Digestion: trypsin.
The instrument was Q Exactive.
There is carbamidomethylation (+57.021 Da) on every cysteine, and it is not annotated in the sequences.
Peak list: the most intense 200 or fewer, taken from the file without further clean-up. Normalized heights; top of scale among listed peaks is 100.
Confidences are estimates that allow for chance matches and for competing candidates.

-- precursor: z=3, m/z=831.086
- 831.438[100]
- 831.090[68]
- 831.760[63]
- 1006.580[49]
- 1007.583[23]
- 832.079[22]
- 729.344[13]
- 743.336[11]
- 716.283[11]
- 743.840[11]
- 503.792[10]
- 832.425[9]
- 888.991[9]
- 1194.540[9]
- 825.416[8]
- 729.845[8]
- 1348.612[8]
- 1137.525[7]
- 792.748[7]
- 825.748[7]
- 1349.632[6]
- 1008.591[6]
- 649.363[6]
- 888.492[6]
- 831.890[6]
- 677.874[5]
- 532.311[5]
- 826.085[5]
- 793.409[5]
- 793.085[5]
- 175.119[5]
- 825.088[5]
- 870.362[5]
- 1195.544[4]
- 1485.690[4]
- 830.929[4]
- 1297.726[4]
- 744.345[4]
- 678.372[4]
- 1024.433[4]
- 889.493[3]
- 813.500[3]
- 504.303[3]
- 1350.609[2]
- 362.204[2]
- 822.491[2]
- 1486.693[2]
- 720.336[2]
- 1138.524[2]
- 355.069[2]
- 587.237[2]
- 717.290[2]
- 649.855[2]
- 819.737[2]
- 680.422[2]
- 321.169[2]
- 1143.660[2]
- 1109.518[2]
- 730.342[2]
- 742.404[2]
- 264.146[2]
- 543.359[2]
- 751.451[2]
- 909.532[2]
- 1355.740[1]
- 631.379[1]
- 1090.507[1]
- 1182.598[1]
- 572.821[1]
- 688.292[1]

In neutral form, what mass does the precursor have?
(m/z − 1.00728) × 3 = 2490.236 Da.

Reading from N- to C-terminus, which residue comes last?
Arginine, R.

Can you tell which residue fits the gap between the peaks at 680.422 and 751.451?
The gap amounts to 71.029; the matching residue is alanine (A) at residue mass 71.037.

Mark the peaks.
175.12 (y1); 543.36 (y5); 680.42 (y6); 751.45 (y7); 822.49 (y8); 909.53 (y9); 1006.58 (y10); 503.79 (y10 2+); 1143.66 (y11); 1297.73 (y13); 649.36 (y13 2+); 677.87 (y14 2+); 888.49 (y19 2+); 792.75 (y24 3+); 587.24 (b5); 716.28 (b6); 870.36 (b8); 1024.43 (b10); 1137.53 (b11); 1194.54 (b12); 1348.61 (b14); 1485.69 (b15); 743.34 (b15 2+); 688.29 (a6); 1109.52 (a11); 825.09 (precursor-H2O 3+); 825.42 (precursor-NH3 3+); 831.09 (precursor 3+); 678.37 (y14 2+ isotope); 717.29 (b6 isotope); 743.84 (b15 2+ isotope); 744.35 (b15 2+ 2nd isotope); 793.09 (y24 3+ isotope); 825.75 (precursor-NH3 3+ isotope); 826.09 (precursor-NH3 3+ 2nd isotope); 888.99 (y19 2+ isotope); 889.49 (y19 2+ 2nd isotope); 1007.58 (y10 isotope); 1008.59 (y10 2nd isotope); 1138.52 (b11 isotope); 1195.54 (b12 isotope); 1486.69 (b15 isotope)

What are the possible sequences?
DRGEEEPGPGLGPGHPSAAHALLAR
Probability: 0.99